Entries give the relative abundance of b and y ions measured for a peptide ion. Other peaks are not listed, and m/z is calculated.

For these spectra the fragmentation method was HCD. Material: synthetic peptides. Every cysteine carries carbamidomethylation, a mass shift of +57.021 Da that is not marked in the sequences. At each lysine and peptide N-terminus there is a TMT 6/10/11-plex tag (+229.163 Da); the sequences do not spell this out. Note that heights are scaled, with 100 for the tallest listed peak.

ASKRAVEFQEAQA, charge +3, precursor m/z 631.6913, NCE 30
<peaks>
218.114 [31%] <y2>
289.151 [8%] <y3>
451.303 [3%] <b4^2+>
600.877 [18%] <b7^2+>
674.411 [8%] <b8^2+>
738.440 [28%] <b9^2+>
802.962 [90%] <b10^2+>
838.480 [100%] <b11^2+>
902.510 [5%] <b12^2+>
</peaks>

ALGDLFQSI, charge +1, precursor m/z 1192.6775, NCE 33
<peaks>
301.207 [26%] <b1>
347.193 [1%] <y3>
414.291 [23%] <b2>
471.313 [9%] <b3>
586.340 [100%] <b4>
699.424 [38%] <b5>
846.492 [29%] <b6>
974.551 [21%] <b7>
1061.583 [7%] <b8>
</peaks>

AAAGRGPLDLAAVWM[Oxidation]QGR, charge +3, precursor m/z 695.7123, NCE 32
<peaks>
328.706 [10%] <b5^2+>
519.798 [100%] <b9^2+>
647.377 [20%] <b12^2+>
696.912 [50%] <b13^2+>
1047.540 [10%] <y9>
</peaks>

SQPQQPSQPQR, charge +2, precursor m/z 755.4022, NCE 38
<peaks>
175.119 [29%] <y1>
317.202 [59%] <b1>
400.230 [37%] <y3>
445.261 [100%] <b2>
528.289 [8%] <y4>
533.275 [3%] <y9^2+>
615.321 [5%] <y5>
670.372 [30%] <b4>
712.374 [55%] <y6>
798.431 [61%] <b5>
840.432 [13%] <y7>
968.491 [8%] <y8>
982.516 [10%] <b7>
1065.544 [97%] <y9>
1110.574 [20%] <b8>
1193.602 [10%] <y10>
1335.685 [6%] <b10>
</peaks>

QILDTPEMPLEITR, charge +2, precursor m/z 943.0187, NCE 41
<peaks>
175.119 [31%] <y1>
276.167 [9%] <y2>
358.229 [100%] <b1>
389.251 [18%] <y3>
430.239 [2%] <y7^2+>
471.313 [37%] <b2>
518.293 [5%] <y4>
584.397 [15%] <b3>
631.377 [2%] <y5>
651.324 [2%] <y11^2+>
699.424 [52%] <b4>
728.430 [17%] <y6>
800.472 [21%] <b5>
859.471 [25%] <y7>
897.524 [2%] <b6>
988.513 [3%] <y8>
1026.567 [18%] <b7>
1085.566 [20%] <y9>
1157.607 [7%] <b8>
1186.614 [31%] <y10>
1301.641 [6%] <y11>
1414.725 [6%] <y12>
1527.809 [4%] <y13>
</peaks>

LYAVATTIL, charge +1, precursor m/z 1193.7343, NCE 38
<peaks>
343.254 [59%] <b1>
506.318 [70%] <b2>
577.355 [100%] <b3>
676.423 [49%] <b4>
747.460 [26%] <b5>
848.508 [10%] <b6>
949.556 [2%] <b7>
</peaks>